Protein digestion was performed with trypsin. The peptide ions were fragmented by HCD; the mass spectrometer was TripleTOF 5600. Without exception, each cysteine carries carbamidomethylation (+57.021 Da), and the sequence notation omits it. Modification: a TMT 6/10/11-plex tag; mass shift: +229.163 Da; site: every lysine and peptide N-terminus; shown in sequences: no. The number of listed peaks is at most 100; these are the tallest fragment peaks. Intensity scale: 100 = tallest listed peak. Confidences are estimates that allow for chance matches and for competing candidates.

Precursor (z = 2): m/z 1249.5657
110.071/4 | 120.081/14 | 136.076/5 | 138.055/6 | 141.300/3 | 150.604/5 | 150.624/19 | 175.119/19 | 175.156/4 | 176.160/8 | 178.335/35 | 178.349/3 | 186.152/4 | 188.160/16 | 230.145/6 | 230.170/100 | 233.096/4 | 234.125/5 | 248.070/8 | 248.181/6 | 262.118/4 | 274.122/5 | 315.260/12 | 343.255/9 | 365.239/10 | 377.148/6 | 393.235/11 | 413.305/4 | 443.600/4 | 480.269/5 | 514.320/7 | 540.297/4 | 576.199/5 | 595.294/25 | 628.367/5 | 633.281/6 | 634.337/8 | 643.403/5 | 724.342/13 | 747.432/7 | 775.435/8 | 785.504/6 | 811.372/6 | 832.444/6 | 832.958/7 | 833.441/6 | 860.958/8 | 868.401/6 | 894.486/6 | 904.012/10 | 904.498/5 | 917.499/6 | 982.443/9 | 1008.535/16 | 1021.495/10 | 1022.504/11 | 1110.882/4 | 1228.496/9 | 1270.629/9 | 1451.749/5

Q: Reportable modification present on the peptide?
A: No, none to report.

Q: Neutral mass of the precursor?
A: Subtract 1.00728 from the m/z and multiply the result by 2: 2497.117 Da.

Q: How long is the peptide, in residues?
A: Residues: 19.

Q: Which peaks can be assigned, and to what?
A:
- tag ion, 230.17
- b3+, 595.29
- y1+, 175.12
- y8+, 1008.54
- imm F, 120.08
- b4+, 724.34
- b1+, 393.24
- a1+, 365.24
- b9+, 1228.50
- b7+, 982.44
- y10+, 1270.63
- y5+, 634.34
- y6+, 747.43
- internal FDN, 377.15
- b5+, 811.37
- b6+, 868.40
- y7+, 894.49
- b2+, 480.27
- imm Y, 136.08

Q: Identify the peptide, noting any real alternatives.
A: YSDESGNMDFDNFISCLVR
Estimated confidence: secure, 99%
Other candidates: n/a

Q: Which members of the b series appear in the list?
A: b1, b2, b3, b4, b5, b6, b7 and b9.

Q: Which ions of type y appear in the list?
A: y1, y5, y6, y7, y8 and y10.